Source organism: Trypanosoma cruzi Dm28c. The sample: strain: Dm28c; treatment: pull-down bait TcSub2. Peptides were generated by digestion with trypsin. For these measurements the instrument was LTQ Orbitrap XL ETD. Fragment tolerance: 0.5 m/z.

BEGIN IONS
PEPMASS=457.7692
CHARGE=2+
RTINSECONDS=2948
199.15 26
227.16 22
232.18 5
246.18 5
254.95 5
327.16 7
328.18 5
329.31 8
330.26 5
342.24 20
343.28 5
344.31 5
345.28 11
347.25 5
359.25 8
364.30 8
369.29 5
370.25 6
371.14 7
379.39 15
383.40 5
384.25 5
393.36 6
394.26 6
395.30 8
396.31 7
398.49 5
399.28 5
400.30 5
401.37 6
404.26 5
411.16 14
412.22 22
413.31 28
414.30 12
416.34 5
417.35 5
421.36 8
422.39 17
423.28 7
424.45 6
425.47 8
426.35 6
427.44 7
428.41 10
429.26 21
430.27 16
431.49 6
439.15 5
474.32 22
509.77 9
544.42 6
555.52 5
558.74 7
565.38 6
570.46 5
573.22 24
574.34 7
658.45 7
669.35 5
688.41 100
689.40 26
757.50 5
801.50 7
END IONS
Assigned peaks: 688.41 -> y6, 413.31 -> a4, 199.15 -> a2, 689.40 -> y6 isotope, 573.22 -> y5, 474.32 -> y4, 227.16 -> b2, 342.24 -> b3, 345.28 -> y3, 574.34 -> y5 isotope, 801.50 -> y7, 570.46 -> b5, 232.18 -> y2
Best match: LLDVELGR (confidence 0.99)
Mods: none | Formula: C40H71N11O13 | Calculated monoisotopic mass: 913.5233 Da | Mass error: +0.6 ppm | Residues whose order the peaks leave open: G7-R8